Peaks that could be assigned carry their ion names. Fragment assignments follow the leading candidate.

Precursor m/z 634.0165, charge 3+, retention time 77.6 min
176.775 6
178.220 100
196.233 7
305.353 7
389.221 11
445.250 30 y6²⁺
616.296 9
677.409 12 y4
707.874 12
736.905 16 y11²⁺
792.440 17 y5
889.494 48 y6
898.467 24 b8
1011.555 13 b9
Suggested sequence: GIEKPPFELPDFIK[+114.0429]R
Certainty: high, 90%
Mods: a diglycine remnant of ubiquitin on K14 | Matched intensity: 51% | From protein: Splicing factor 3B subunit 2 (SF3B2, Q13435) | Residues: 516-530 | Protein's organism: Homo sapiens | Precursor neutral mass: 1899.028 Da | Residues whose order the peaks leave open: G1-K4, P5-E8, F12-R15

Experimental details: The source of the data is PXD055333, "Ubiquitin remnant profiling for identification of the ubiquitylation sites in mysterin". Sample origin: Homo sapiens. Experimental condition: strain: HEK293T; material: cells; extract: K-ε-GG ubiquitin remnant peptide enrichment. Proteolysis was carried out with trypsin. The mass spectrometer used was Orbitrap Fusion Lumos, with HCD as the fragmentation method.